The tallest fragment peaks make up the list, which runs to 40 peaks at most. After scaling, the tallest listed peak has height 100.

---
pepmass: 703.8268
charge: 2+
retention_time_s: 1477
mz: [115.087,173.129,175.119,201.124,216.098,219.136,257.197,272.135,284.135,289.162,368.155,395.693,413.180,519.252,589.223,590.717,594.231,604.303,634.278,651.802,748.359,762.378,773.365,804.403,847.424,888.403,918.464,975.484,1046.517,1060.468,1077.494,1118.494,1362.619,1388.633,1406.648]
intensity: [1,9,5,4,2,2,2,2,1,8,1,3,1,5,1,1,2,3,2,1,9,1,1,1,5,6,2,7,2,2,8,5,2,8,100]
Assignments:
175.119  y(1) +R
289.162  y(2) +N
519.252  y(4) +TE
634.278  y(5) +D
395.693  y(6)^2+ +R
1077.494  y(9) +GTE
201.124  b(2) +SL
888.403  b(8)
1118.494  b(10) +TE
272.135  y(2)-NH3
1060.468  y(9)-NH3
651.802  y(11)-NH3^2+
173.129  a(2)
1406.648  prec
Proposed peptides: {"SLEGTERDTENR": "almost certain, 99%"}
Modified residues: none
Calculated mass: 1405.6433 Da
Matched intensity: 74%
Backbone bonds with an ion: 7 of 11
Measured neutral mass: 1405.639 Da
Residues the ladder does not order: S1-L2, G4-E6, T9-E10

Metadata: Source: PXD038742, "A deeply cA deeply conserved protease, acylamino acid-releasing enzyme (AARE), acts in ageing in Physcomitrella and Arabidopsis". The study examines the role of acylamino acid-releasing enzymes (AARE), proteases acting on oxidized proteins, in plant ageing in the moss Physcomitrella and in Arabidopsis. Proteomics here covers immunoprecipitations of Citrine-tagged PpAARE isoforms from Physcomitrella protonema to identify the tagged protein and its interaction partners, including other AARE isoforms. The sample: organism: Physcomitrella patens. The protease here was trypsin. Data were collected on Q Exactive.